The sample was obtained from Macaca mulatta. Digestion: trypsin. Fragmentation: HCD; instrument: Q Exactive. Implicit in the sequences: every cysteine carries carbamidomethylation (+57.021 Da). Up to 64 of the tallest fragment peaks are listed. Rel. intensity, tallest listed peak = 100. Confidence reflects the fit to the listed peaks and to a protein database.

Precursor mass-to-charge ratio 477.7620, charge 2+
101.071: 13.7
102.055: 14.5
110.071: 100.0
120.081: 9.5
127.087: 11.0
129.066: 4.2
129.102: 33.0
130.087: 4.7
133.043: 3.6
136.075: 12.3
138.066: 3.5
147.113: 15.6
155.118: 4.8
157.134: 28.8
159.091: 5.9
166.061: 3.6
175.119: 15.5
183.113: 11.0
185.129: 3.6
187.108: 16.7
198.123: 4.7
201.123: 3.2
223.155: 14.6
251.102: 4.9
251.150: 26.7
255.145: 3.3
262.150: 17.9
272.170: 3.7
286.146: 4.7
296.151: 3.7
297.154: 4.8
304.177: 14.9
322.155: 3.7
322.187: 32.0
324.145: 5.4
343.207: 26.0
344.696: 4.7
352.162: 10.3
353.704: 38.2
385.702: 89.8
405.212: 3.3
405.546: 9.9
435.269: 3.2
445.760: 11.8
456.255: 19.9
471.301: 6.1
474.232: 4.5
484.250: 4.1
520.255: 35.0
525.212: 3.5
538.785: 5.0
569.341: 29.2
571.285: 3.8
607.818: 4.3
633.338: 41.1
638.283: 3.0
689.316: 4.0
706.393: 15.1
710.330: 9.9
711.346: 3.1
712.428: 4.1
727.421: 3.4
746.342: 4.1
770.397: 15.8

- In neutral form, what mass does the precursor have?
  953.509 Da; that is (m/z − 1.00728) times 2.

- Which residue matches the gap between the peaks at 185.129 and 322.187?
  The spacing comes out at 137.058. That corresponds to histidine (H), residue mass 137.059.

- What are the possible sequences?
  - AIHLTM(ox)PR, 0.95

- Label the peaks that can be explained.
  110.071	immonium H
157.134	a2
175.119	y1
185.129	b2
223.155	int. IH-CO
251.150	int. IH
255.145	y2-NH3
272.170	y2
304.177	b3-H2O
322.187	b3
353.704	y6-CH4SO^2+
385.702	y6^2+
435.269	b4
445.760	precursor-CH4SO^2+
456.255	y4-CH4SO
520.255	y4
569.341	y5-CH4SO
633.338	y5
770.397	y6

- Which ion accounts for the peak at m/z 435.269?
  m/z 435.269 is b4: the first 4 residues (AIHL), charge 1+.

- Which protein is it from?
  Angiotensinogen (AGT, G7MFR4), residues 376 to 383.